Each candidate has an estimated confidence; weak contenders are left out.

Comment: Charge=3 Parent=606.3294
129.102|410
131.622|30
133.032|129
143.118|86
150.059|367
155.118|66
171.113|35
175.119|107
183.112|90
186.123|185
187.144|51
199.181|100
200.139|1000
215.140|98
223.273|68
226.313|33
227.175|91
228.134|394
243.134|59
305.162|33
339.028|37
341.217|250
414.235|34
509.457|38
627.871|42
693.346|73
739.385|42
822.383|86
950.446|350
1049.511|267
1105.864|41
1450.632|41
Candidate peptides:
* NLLLEGKVQEFNAWR [0.99]
Formula: C83H129N23O23
Theoretical neutral mass: 1815.9632 Da
Error: +1.8 ppm
Matched intensity: 65%
Cleavages seen: 7 of 14
Species: Nitrososphaera viennensis
Neutral mass: 1815.966 Da
Residues whose order the peaks leave open: N1-L2, L4-K7, F11-W14
What each peak is: y1 = 175.12, int. GK = 186.12, int. LL-CO = 199.18, a2 = 200.14, int. LE-CO = 215.14, int. LL = 227.18, b2 = 228.13, int. LE = 243.13, b3 = 341.22, int. EGKV = 414.24, y5 = 693.35, y6 = 822.38, y7 = 950.45, y8 = 1049.51

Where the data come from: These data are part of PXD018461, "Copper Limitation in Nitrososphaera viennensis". Taxon: Nitrososphaera viennensis EN76. Recorded for this sample: strain: EN76; material: cells; treatment: copper limitation (TETA chelator); time: 13 days; extract: TRIzol protein extract. The digestion used trypsin. Instrument for these spectra: Q Exactive Plus. Note that fragments of known charge are reported as if singly charged.